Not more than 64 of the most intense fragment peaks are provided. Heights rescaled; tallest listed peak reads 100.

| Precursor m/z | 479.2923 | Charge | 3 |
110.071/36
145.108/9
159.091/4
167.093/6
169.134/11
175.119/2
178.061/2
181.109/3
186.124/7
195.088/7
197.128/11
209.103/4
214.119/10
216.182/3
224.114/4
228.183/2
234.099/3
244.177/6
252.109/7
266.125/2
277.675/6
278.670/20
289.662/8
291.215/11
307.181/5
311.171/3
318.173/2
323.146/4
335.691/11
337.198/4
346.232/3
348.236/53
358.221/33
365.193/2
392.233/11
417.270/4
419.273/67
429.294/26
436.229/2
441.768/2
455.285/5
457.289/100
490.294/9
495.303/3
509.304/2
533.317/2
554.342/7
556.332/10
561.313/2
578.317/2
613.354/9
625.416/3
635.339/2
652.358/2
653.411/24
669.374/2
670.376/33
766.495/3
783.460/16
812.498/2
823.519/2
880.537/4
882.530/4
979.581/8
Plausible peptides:
* [iTRAQ4plex]-VNVPVIGGHAGK[iTRAQ4plex] (firm, 99%)
Modifications: an iTRAQ 4-plex tag on the N-terminus and an iTRAQ 4-plex tag on K12
Error: +0.0 ppm
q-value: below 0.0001
Protein match: Malate dehydrogenase, mitochondrial (Mdh2, P08249)
Protein positions: 192-203
Residues the ladder does not order: none
Ions assigned:
b3: 457.289
y3: 419.273
y2: 348.236
imm(H): 110.071
y6: 670.376
b2: 358.221
a3: 429.294
b5: 653.411
y4++: 278.670
y7: 783.460
int. VP: 197.128
y1: 291.215
int. VP-CO: 169.134
y7++: 392.233
y6++: 335.691
int. NV: 214.119
y4: 556.332
y5: 613.354
y9++: 490.294
intact tag: 145.108
y9: 979.581
int. GGH: 252.109
b4: 554.342
int. NV-CO: 186.124
int. GH: 195.088
b1: 244.177
int. GH-CO: 167.093
y5++: 307.181
int. HA: 209.103
int. GGHA: 323.146
b8: 880.537
y8: 882.530
int. HA-CO: 181.109
a1: 216.182
int. NVP: 311.171
a5: 625.416
b6: 766.495
y8++: 441.768
b7: 823.519
int. GHA: 266.125
int. IGGH: 365.193
int. PVIGGH: 561.313
b9++: 509.304

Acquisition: Taxon: Mus musculus. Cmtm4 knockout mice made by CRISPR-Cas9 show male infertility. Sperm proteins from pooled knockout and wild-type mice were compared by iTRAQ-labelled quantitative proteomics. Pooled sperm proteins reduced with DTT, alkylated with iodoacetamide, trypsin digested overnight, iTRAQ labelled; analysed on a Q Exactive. Recorded for this sample: material: sperm; itraq mix: Cmtm4 knockout and wild type. The proteins had been digested by trypsin. Which instrument? Q Exactive.